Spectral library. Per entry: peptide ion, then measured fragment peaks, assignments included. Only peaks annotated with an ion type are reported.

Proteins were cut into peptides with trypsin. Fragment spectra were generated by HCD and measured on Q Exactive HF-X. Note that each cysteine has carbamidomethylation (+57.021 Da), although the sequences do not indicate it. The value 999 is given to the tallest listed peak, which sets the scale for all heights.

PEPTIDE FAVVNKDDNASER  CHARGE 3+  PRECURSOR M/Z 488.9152
120.083 <999> Imm-F | 143.120 <44> int. AV-CO | 171.115 <62> int. AV |
171.152 <141> int. VV-CO | 175.122 <59> y1 | 191.121 <442> a2 |
199.147 <73> int. VV | 214.122 <23> int. VN | 219.116 <366> b2 |
243.149 <57> int. NK | 270.185 <16> int. AVV | 304.167 <20> y2 |
313.191 <19> int. VVN | 318.187 <41> b3 | 358.177 <14> int. NKD |
391.199 <77> y3 | 459.208 <13> y8-NH3^2 | 462.238 <58> y4 |
467.722 <97> y8^2 | 516.231 <69> y9-NH3^2 | 524.744 <287> y9^2 |
565.274 <12> y10-H2O^2 | 565.764 <49> y10-NH3^2 | 574.279 <252> y10^2 |
576.281 <90> y5 | 615.306 <36> y11-NH3^2 | 623.814 <293> y11^2 |
650.821 <27> y12-NH3^2 | 659.332 <150> y12^2 | 691.308 <87> y6 |
806.337 <248> y7 | 934.435 <78> y8 | 1031.453 <26> y9-NH3 |
1048.477 <126> y9 | 1147.551 <14> y10
Match confidence: confident, 99%

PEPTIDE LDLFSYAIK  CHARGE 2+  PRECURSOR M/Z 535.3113
120.083 <277> Imm-F | 129.104 <439> y1-H2O | 130.088 <339> y1-NH3 |
136.078 <342> Imm-Y | 147.115 <585> y1 | 201.126 <834> a2 |
229.122 <999> b2 | 260.201 <235> y2 | 322.143 <273> int. SYA |
331.238 <313> y3 | 342.207 <198> b3 | 469.213 <241> int. FSYA |
494.306 <187> y4 | 581.338 <842> y5 | 728.407 <946> y6 |
841.494 <855> y7 | 956.521 <668> y8
Match confidence: probable, 90%

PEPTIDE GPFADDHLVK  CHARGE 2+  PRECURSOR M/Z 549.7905
120.083 <999> Imm-F | 127.089 <514> a2 | 129.104 <116> y1-H2O |
130.088 <114> y1-NH3 | 147.115 <191> y1 | 155.084 <487> b2 |
191.121 <31> int. FA-CO | 219.116 <32> int. FA | 246.184 <71> y2 |
274.159 <62> a3 | 302.154 <143> b3 | 359.271 <35> y3 |
368.128 <31> int. DDH | 481.210 <52> int. DDHL | 496.332 <95> y4 |
521.280 <108> y9^2 | 611.361 <71> y5 | 726.389 <159> y6 |
740.307 <42> b7 | 797.427 <312> y7 | 853.399 <56> b8 |
944.498 <265> y8 | 952.466 <43> b9
Match confidence: confident, 99%